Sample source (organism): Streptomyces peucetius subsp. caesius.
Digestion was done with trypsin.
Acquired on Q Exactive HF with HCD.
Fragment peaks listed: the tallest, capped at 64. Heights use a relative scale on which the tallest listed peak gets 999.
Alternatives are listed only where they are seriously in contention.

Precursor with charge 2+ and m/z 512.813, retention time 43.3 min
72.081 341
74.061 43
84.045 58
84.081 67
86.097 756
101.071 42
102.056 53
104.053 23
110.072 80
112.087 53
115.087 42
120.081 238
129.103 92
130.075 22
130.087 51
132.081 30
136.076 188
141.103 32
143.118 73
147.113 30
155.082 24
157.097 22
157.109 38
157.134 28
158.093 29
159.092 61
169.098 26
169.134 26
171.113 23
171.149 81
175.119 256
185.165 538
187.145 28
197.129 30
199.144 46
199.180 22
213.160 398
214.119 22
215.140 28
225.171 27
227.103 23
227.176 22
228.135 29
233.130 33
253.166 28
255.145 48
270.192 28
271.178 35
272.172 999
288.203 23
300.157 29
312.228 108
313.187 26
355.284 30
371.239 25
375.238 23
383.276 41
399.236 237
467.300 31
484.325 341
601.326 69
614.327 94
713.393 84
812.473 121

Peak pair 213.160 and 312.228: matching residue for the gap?
The two peaks differ by 99.068; this matches valine (V), residue mass 99.068.

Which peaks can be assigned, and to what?
72.08 -> Imm-V; 86.10 -> Imm-L/I; 112.09 -> Imm-R-NH3; 157.11 -> y(1)-H2O; 158.09 -> y(1)-NH3; 171.15 -> int(VV-CO); 175.12 -> y(1); 185.17 -> a(2); 199.14 -> int(VV); 213.16 -> b(2); 214.12 -> int(VN); 228.14 -> int(NL); 255.15 -> y(2)-NH3; 272.17 -> y(2); 312.23 -> b(3); 313.19 -> int(VVN); 614.33 -> y(5); 713.39 -> y(6); 812.47 -> y(7)

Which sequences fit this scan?
1) VIVVNLDPR [firm, 99%]